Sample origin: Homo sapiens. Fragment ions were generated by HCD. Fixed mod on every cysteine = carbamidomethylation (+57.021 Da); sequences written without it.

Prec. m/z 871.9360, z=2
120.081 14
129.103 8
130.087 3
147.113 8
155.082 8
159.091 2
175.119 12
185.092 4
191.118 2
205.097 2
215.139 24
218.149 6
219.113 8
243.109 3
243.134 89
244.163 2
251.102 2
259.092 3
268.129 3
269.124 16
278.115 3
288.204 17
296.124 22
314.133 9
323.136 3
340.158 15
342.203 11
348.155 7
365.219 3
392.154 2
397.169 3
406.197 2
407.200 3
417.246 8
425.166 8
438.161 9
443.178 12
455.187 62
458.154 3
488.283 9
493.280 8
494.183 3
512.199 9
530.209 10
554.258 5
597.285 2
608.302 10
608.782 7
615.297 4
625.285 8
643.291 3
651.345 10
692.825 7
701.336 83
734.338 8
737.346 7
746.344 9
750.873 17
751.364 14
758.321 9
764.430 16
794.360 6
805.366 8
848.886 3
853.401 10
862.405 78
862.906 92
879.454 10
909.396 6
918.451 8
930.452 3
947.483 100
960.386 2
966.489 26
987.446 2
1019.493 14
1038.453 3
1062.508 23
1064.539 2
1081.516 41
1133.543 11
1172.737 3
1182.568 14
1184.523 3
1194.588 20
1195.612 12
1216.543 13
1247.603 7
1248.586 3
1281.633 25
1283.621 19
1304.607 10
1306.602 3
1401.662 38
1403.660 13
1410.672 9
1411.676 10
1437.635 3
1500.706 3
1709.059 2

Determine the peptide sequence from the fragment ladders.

Converting the precursor at m/z 871.9360 (2+) to neutral mass gives 1741.857 Da.

y-ion ladder, read starting at the C-terminus, from H2O plus a proton (19.018):
y1 147.113: +128.095 = K
y2 218.149: +71.036 = A
y3 365.219: +147.070 = F
y4 493.280: +128.061 = Q
y5 608.302: +115.022 = D
y6 737.346: +129.044 = E
y8 947.483: +210.137 = a gap consistent with L/I + P
y9 1062.508: +115.025 = D
y10 1133.543: +71.035 = A
y11 1247.603: +114.060 = N
y12 1304.607: +57.004 = G
y13 1401.662: +97.055 = P
Gap between the last y ion and the whole peptide (MH+): 341.20 = an unread stretch

Stepping through the b ions from the N-terminus, beginning from a proton (1.007):
b2 243.134: +242.127 = a gap consistent with E + L/I, or K + N
b3 342.203: +99.069 = V

Reading, N- to C-terminus: {242.127}VPGNAD{210.137}EDQFAK (unresolved stretches are given as masses).

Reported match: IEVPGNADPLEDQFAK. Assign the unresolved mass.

242.127 = IE (calculated 242.127)
210.137 = PL (calculated 210.137)
The whole peptide comes to 1741.852 Da, against 1741.857 measured.

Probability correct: 99%
Annotation:
120.081  imm(F)
129.103  y1-H2O
130.087  y1-NH3
147.113  y1
215.139  a2
218.149  y2
243.109  GNA internal
243.134  b2
269.124  PGN internal
342.203  b3
365.219  y3
455.187  PGNAD internal
493.280  y4
608.302  y5
615.297  y11-H2O 2+
692.825  y13-NH3 2+
701.336  y13 2+
737.346  y6
750.873  y14 2+
930.452  y8-NH3
947.483  y8
1062.508  y9
1133.543  y10
1247.603  y11
1304.607  y12
1401.662  y13